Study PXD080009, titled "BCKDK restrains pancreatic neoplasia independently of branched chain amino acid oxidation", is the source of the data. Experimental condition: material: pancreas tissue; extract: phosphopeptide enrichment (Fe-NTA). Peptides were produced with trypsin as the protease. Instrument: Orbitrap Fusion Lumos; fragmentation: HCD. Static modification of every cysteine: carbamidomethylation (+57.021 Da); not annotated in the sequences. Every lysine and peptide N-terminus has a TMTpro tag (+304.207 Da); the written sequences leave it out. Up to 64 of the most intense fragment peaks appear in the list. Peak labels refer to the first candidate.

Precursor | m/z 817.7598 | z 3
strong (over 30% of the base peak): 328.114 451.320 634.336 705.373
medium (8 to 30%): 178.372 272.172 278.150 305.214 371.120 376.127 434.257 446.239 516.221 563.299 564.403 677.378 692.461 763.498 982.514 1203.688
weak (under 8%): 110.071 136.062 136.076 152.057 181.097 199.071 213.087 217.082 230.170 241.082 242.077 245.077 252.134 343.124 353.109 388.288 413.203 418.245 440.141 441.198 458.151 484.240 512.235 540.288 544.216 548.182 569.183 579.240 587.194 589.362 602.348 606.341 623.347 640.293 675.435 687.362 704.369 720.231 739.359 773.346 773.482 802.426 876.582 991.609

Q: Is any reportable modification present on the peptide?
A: Yes. Reportable: phosphorylation on T7.

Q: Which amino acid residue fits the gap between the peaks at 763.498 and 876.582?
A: The match is leucine or isoleucine (L/I): gap 113.084, residue mass 113.084.

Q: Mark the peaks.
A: 451.320 y1+ +K; 564.403 y2+ +L; 692.461 y3+ +Q; 763.498 y4+ +A; 876.582 y5+ +L; 991.609 y6+ +D; 1203.688 y8+ +PD; 602.348 y8++; 434.257 b1+ +E; 563.299 b2+ +E; 634.336 b3+ +A; 705.373 b4+ +A; 802.426 b5+ +P; 675.435 y3-NH3+; 687.362 b4-H2O+; 982.514 b7-H3PO4+; 606.341 a3+; 677.378 a4+; 213.087 int PD; 328.114 int PDD; 376.127 int PPT(+79.97); 441.198 int PDDL; 512.235 int PDDLA; 544.216 int PPT(+79.97)PA; 640.293 int PDDLAQ; 305.214 cleaved tag

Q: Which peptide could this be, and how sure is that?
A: EEAAPPT(+79.97)PAPDDLAQLK
Assignment confidence: 99%

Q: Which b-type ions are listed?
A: b1, b2, b3, b4 and b5.

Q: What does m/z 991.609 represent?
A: What appears at m/z 991.609 is y6+, namely the last 6 residues (DLAQLK), charge 1+.

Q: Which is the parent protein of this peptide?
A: Protein LYRIC (Mtdh, Q80WJ7), residues 90 to 106.

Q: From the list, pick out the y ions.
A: y1, y2, y3, y4, y5, y6 and y8.